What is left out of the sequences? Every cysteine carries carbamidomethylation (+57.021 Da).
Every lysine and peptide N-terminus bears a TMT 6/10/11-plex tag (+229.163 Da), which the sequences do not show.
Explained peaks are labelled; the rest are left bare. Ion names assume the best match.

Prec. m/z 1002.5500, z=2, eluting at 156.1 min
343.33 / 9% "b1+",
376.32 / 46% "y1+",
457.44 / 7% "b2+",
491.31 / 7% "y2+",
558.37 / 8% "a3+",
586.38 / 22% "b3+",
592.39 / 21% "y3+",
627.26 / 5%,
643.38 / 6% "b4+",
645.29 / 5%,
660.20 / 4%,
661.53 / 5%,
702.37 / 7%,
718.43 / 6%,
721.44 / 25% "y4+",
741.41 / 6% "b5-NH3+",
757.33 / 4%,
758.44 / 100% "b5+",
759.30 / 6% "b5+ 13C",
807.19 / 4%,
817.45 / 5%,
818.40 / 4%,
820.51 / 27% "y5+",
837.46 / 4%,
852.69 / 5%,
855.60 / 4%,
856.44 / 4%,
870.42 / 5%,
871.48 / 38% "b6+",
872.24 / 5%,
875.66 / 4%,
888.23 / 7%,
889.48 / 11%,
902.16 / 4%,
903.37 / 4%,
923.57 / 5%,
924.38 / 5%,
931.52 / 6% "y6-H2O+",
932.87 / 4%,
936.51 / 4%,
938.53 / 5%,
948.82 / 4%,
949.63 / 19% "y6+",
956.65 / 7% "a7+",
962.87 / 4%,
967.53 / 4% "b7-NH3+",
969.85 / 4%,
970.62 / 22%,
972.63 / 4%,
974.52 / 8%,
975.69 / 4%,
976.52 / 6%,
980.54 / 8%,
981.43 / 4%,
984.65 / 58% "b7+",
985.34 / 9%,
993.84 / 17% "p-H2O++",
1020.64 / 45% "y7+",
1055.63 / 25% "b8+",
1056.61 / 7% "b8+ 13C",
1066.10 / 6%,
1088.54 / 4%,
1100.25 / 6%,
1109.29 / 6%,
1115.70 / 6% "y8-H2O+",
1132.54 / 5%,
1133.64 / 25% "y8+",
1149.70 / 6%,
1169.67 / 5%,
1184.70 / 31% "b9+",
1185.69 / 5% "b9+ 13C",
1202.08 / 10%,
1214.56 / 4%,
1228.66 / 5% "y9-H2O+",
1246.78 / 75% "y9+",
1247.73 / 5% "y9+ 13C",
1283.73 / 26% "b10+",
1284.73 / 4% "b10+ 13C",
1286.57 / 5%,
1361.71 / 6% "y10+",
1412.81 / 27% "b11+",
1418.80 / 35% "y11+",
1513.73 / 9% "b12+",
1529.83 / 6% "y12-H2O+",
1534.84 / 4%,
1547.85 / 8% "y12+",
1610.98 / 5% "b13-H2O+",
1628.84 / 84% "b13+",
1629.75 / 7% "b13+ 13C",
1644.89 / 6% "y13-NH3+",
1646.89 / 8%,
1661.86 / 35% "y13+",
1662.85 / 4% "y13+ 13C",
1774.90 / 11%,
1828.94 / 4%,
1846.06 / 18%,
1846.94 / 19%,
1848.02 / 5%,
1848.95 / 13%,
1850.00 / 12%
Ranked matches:
- INEGDLIAEVETDK - 99%
Modified residues: only the fixed ones
Monoisotopic mass: 2003.0828 Da
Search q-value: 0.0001

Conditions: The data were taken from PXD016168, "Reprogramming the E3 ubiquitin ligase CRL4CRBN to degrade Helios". This sample is of Homo sapiens origin. Sample conditions: run type: fraction series; strain: Jurkat; material: cells; health: T-cell acute lymphoblastic leukemia cell line; time: 4 hours; tmt channels: vehicle (DMSO) x3, ALV1 1 µM, ALV2 1 µM; fraction: 8. enzyme=trypsin. Fragmentation by CID; spectra measured on Orbitrap Fusion Lumos. The fragment scans are low resolution (about ±0.5 m/z).